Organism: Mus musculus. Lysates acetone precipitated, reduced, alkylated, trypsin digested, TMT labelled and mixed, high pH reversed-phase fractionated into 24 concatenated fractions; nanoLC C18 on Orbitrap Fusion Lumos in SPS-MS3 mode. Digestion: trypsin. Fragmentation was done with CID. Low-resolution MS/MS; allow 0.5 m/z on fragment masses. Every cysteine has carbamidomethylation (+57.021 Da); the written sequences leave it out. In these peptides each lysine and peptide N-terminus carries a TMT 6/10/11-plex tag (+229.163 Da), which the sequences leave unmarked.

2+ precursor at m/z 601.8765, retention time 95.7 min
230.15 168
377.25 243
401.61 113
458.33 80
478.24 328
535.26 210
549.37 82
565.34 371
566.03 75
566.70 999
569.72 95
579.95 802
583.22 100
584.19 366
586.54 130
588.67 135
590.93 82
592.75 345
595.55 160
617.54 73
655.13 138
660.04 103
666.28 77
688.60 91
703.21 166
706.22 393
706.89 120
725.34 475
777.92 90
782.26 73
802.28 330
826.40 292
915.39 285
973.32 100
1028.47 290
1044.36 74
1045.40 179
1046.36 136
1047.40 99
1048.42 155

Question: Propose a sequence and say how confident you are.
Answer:
1) FTPGAVLLR, probability 99%

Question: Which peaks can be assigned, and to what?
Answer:
725.34 → y7
826.40 → y8
377.25 → b1
478.24 → b2
703.21 → b5
802.28 → b6
915.39 → b7
1028.47 → b8
592.75 → precursor-H2O++

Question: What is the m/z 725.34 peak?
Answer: m/z 725.34, ion y7, the last 7 residues (PGAVLLR), charge 1+.

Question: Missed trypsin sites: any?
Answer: No missed sites.

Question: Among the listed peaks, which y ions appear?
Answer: y7 and y8.